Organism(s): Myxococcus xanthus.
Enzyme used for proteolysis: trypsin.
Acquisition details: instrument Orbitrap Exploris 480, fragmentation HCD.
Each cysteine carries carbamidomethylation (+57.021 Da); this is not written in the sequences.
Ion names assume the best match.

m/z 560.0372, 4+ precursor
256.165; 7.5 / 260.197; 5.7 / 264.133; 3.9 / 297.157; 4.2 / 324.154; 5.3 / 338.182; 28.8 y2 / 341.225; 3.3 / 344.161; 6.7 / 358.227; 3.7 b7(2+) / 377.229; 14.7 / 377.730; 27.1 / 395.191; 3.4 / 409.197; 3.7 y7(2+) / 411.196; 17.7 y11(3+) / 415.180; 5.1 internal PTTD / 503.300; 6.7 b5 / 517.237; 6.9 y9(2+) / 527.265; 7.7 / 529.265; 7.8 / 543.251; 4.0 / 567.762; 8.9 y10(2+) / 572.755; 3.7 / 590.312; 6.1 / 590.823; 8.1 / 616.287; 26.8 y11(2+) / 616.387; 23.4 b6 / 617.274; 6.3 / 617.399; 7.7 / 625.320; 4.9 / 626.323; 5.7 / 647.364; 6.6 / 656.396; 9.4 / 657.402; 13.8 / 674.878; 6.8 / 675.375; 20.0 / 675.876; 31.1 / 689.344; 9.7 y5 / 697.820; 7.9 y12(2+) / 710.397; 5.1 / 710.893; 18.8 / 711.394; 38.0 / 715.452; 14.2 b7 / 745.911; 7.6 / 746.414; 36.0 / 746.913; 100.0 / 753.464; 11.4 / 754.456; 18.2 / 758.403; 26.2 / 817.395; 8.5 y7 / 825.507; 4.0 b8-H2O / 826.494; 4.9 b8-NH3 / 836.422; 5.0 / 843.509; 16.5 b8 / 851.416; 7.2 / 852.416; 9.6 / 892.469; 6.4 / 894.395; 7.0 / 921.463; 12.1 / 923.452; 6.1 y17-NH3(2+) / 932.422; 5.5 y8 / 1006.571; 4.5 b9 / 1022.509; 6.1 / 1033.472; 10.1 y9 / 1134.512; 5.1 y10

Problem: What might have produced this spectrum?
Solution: {"KFVGALVQYPTTDGAVHDYR": "near certain, 99%"}

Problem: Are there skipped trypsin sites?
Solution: The number of missed sites is 1: after K1.

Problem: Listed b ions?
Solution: b5, b6, b7, b8 and b9.

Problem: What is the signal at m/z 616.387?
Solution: The m/z 616.387 peak is b6, meaning the first 6 residues (KFVGAL), charge 1+.

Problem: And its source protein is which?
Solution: Glycine dehydrogenase (decarboxylating) (gcvP, A0A7Y4MRW8), residues 211 to 230.